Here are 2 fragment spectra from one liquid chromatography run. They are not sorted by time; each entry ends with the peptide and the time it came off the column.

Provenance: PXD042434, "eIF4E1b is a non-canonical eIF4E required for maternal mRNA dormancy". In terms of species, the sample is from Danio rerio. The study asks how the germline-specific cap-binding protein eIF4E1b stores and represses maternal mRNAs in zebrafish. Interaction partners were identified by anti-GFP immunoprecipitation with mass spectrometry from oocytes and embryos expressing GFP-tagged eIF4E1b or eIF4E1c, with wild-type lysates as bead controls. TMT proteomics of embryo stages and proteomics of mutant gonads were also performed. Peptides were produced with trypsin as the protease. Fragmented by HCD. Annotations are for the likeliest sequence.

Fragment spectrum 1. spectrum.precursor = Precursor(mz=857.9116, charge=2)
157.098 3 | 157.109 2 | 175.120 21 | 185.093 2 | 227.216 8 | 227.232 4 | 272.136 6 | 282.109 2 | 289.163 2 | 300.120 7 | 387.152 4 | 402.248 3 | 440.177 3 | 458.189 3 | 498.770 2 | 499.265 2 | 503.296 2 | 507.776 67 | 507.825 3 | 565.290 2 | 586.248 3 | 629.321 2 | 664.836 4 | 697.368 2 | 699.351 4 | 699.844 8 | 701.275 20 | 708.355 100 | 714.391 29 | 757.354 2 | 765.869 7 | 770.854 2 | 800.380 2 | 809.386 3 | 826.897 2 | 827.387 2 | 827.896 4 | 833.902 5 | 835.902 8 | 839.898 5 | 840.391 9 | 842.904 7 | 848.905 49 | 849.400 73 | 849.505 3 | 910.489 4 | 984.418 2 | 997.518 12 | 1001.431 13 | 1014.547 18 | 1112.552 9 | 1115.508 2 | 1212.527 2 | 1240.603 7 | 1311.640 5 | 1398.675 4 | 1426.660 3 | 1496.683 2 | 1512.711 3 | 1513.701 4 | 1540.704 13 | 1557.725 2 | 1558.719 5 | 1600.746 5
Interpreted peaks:
y1	175.120
y2	289.163
y3	402.248
y4	503.296
y6	714.391
y9	1014.547
y9²⁺	507.776
y10²⁺	565.290
y11²⁺	629.321
y12²⁺	664.836
y13²⁺	708.355
y14²⁺	765.869
y15²⁺	809.386
b2	185.093
b3	300.120
b4	387.152
b5	458.189
b6	586.248
b7	701.275
b10	1001.431
b12	1212.527
b14	1426.660
b15	1540.704
b15²⁺	770.854
y1-H2O	157.109
y2-NH3	272.136
y6-NH3	697.368
y8-NH3	910.489
y9-NH3	997.518
y9-H2O²⁺	498.770
y9-NH3²⁺	499.265
y10-NH3	1112.552
y11-NH3	1240.603
y12-NH3	1311.640
y13-NH3	1398.675
y13-H2O²⁺	699.351
y13-NH3²⁺	699.844
y14-H2O	1512.711
y14-NH3	1513.701
y14-NH3²⁺	757.354
y15-NH3	1600.746
y15-H2O²⁺	800.380
b3-H2O	282.109
b5-H2O	440.177
a2	157.098
parent-H2O²⁺	848.905
parent-NH3²⁺	849.400
Proposed sequence: PSDSAQDSGRPNTLNR
Confidence: secure, 99%
Elution time: 19.7 minutes

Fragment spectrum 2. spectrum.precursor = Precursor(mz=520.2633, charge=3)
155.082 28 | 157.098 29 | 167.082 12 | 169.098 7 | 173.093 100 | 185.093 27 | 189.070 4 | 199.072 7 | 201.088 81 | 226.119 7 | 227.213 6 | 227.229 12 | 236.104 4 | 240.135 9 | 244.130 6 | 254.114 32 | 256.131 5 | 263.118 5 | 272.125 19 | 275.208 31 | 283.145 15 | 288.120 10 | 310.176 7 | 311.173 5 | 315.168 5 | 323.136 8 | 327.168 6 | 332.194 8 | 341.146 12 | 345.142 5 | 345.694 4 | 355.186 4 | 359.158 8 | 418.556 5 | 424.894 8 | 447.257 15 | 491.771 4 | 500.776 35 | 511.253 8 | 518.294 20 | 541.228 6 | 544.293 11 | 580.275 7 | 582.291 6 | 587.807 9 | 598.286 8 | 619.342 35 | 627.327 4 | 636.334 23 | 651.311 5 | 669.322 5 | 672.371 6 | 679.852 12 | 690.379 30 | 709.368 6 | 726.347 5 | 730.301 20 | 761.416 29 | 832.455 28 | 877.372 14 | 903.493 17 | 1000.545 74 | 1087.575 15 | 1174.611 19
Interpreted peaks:
y2	275.208
y4	447.257
y5	518.294
y6	619.342
y6²⁺	310.176
y7	690.379
y7²⁺	345.694
y8	761.416
y9	832.455
y10	903.493
y11	1000.545
y11²⁺	500.776
y12	1087.575
y12²⁺	544.293
y13	1174.611
y13²⁺	587.807
y14²⁺	636.334
y15²⁺	679.852
b2	201.088
b3	288.120
y7-H2O	672.371
y11-H2O²⁺	491.771
y14-H2O²⁺	627.327
b6-H2O	541.228
a2	173.093
internal SP-CO	157.098
internal SP-H2O	167.082
internal PA	169.098
internal SP	185.093
internal PAA	240.135
internal DK	244.130
internal SPS-H2O	254.114
internal SPA	256.131
internal SPS	272.125
internal PAAA	311.173
internal AAAT	315.168
internal SPAA	327.168
internal TAGD	345.142
internal SPSS	359.158
internal PSSPAA	511.253
Proposed sequence: AESPSSPAAAATAGDKK
Confidence: secure, 99%
Elution time: 19.1 minutes